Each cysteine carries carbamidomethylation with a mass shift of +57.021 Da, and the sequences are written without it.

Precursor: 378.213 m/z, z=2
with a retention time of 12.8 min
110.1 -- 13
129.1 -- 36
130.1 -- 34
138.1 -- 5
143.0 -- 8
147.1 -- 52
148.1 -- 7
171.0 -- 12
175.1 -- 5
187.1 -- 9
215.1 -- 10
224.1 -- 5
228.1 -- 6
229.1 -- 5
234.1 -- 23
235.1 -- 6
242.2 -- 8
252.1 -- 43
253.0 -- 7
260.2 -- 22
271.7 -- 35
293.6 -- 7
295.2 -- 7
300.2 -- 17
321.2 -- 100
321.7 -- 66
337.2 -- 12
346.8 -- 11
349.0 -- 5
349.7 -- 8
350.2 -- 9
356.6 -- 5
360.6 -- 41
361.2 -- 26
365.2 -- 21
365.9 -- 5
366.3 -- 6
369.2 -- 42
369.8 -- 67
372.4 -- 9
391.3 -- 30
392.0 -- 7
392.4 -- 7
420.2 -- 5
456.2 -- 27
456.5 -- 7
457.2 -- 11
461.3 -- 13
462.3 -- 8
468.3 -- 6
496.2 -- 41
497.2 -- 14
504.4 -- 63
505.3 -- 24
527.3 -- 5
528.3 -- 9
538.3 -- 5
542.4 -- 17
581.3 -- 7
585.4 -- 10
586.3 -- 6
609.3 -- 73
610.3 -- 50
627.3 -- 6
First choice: GGHIMIK
How sure: firm, 99%
Mods: none
Formula: C33H58N10O8S
Backbone bonds with an ion: 6 of 6
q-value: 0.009
Source protein: Translation initiation factor 5A C-terminal domain-containing protein (AB1Y20_016830, A0AB34IC86)
Location: 72-78
Organism: Prymnesium parvum
Order taken from the database: none
Annotation:
110.1: imm H
129.1: y1-H2O
147.1: y1
224.1: a3
234.1: b3-H2O
242.2: y2-H2O
252.1: b3
260.2: y2
321.2: y5^2
337.2: a4
349.7: y6^2
365.2: b4
369.2: p-H2O^2
391.3: y3
496.2: b5
497.2: b5+i
504.4: y4
505.3: y4+i
581.3: a6
609.3: b6

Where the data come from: The origin of the sample is Prymnesium parvum. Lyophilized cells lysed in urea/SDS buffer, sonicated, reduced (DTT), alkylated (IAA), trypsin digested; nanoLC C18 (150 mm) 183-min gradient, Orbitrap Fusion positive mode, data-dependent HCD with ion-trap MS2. Conditions of this sample: strain: 12B1; material: lyophilized cell pellet; extract: tryptic peptides (urea/SDS lysate). The protein sample was treated with trypsin for digestion. Measured on Orbitrap Fusion (CID). Fragment masses are of low resolution, good to about 0.5 m/z.